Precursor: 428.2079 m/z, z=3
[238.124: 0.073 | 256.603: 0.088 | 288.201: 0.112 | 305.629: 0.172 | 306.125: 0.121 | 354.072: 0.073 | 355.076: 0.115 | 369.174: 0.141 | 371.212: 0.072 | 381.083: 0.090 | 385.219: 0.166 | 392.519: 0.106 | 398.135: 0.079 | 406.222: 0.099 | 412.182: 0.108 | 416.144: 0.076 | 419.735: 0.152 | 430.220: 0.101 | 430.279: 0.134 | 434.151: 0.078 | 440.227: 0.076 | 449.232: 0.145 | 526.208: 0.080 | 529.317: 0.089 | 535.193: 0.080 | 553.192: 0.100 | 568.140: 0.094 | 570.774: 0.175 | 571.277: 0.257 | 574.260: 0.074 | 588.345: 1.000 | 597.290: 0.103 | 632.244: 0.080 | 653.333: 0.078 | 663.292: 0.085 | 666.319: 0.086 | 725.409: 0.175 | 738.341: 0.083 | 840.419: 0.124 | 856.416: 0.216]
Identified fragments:
430.279,y4
588.345,y6
725.409,y7
449.232,y9^2+
570.774,y12^2+
440.227,y9-H2O^2+
597.290,y13-H2O^2+
Possible identities:
1) AAGGEGDHGTALAR | highly likely
Modifications: none
Monoisotopic mass: 1281.6062 Da
Share of listed intensity explained: 34%
Taxon: Caulobacter vibrioides
Neutral mass: 1281.602 Da

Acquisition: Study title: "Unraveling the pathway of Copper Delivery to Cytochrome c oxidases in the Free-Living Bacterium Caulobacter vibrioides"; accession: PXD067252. The sample is from Caulobacter vibrioides NA1000. Sample conditions: strain: NA1000; material: whole cells. Proteolysis was carried out with trypsin. Data were collected on timsTOF Pro.